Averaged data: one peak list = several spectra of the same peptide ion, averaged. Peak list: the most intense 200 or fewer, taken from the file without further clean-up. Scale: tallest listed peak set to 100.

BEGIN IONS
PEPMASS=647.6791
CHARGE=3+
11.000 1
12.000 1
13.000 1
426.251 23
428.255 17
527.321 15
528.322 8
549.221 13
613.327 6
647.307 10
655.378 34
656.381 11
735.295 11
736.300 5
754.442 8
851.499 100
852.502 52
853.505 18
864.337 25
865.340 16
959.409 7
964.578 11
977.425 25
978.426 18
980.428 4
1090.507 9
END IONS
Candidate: DSGAFAWEIIPVQVPVGR (very strong)
Modified residues: none | Chemical formula: C90H137N23O25 | Calculated monoisotopic mass: 1940.0156 Da | Explained intensity: 95%
Peak annotations:
426.251 → y8++
428.255 → y4+
527.321 → y5+
528.322 → y5+ M+1
549.221 → b6+
655.378 → y6+
656.381 → y6+ M+1
735.295 → b7+
736.300 → b7+ M+1
754.442 → y7+
851.499 → y8+
852.502 → y8+ M+1
853.505 → y8+ M+2
864.337 → b8+
865.340 → b8+ M+1
959.409 → b9-H2O+
964.578 → y9+
977.425 → b9+
978.426 → b9+ M+1
1090.507 → b10+

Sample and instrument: The sample was taken from Zea mays. Frag. method: CID.